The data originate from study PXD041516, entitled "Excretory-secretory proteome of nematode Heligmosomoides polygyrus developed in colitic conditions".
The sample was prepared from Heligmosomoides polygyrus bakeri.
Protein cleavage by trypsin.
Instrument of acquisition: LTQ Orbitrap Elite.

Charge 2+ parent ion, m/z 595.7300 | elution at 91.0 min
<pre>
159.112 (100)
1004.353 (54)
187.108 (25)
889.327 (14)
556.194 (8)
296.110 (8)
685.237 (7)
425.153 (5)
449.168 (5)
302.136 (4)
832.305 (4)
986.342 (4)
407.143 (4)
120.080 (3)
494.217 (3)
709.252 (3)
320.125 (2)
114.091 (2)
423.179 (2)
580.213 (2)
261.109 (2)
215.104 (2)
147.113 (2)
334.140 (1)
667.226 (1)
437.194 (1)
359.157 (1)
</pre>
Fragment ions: y(1) +K (147.113), y(2) +C[Methylthio] (296.110), y(3) +E (425.153), y(4) +M (556.194), y(5) +E (685.237), y(6) +F (832.305), y(7) +G (889.327), y(8) +D (1004.353), b(2) +SV (187.108), b(3) +D (302.136), b(4) +G (359.157), y(3)-H2O (407.143), y(5)-H2O (667.226), y(8)-H2O (986.342), a(2) (159.112), VD internal (215.104), DGF internal (320.125), GFE internal (334.140), DGFE internal (449.168), Imm-F (120.080)
Candidates, best first:
- SVDGFEMEC[Methylthio]K	almost certain
Formula: C48H75N11O18S3 | Theoretical neutral mass: 1189.4454 Da | Intensity explained: 94% | Backbone bonds with an ion: 8 of 9 | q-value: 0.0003 | Protein: CVNH domain-containing protein (HPBE_LOCUS6989, A0A3P7X8M9) | Order taken from the database: S1-V2